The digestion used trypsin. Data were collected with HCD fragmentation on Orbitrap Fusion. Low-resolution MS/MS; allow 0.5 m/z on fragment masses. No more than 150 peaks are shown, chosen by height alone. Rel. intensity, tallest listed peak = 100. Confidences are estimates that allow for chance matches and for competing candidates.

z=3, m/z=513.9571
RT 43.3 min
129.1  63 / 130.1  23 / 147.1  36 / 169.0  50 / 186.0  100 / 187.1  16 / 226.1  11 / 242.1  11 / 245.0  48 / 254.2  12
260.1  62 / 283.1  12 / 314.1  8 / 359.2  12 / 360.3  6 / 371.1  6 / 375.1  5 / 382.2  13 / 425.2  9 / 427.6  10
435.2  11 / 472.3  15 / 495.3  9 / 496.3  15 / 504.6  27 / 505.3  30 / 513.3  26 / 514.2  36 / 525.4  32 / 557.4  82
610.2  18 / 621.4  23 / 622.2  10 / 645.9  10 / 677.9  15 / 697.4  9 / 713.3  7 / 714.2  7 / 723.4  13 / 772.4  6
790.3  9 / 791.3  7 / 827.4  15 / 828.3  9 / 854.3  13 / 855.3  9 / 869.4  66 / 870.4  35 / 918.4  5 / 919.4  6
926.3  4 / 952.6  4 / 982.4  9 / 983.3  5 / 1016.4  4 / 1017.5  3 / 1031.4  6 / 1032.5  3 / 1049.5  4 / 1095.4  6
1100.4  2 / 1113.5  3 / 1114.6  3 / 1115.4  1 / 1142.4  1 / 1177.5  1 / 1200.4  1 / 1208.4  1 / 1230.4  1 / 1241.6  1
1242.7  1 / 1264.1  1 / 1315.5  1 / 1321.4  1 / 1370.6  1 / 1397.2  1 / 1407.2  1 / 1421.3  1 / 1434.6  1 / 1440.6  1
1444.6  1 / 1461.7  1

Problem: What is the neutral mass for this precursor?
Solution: 1538.849 Da; that is (m/z − 1.00728) times 3.

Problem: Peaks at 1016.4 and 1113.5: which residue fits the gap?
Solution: Subtraction gives 97.1, which matches the residue mass of proline (P) (97.1).

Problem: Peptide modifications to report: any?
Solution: Yes, it is modified: oxidation on M7.

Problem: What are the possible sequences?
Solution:
  GQIGAPM[+15.9949]PGKVIDIK	almost certain

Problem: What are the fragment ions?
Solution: y1 = 147.1 | y2 = 260.1 | y3 = 375.1 | y4²⁺ = 245.0 | y7 = 772.4 | y8 = 869.4 | y8²⁺ = 435.2 | y9 = 1016.4 | y10 = 1113.5 | y10²⁺ = 557.4 | y12 = 1241.6 | y12²⁺ = 621.4 | y13²⁺ = 677.9 | y14³⁺ = 495.3 | b2 = 186.0 | y1-H2O = 129.1 | y2-H2O = 242.1 | b2-NH3 = 169.0 | a6 = 496.3 | b14²⁺ or y6-H2O = 697.4 | y8 iso1 = 870.4 | y12 iso1 = 1242.7

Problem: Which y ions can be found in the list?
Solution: y1, y2, y3, y4, y7, y8, y9, y10, y12, y13 and y14.

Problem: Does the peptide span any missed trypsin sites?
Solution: Missed cleavages: 1; C-terminal to K10.

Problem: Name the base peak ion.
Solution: The ion observed at m/z 186.0 is b2. It represents the first 2 residues (GQ), charge 1+.

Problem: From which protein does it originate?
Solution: Pyruvate carboxylase (pc.L, A0A974D4L2), residues 1109 to 1123.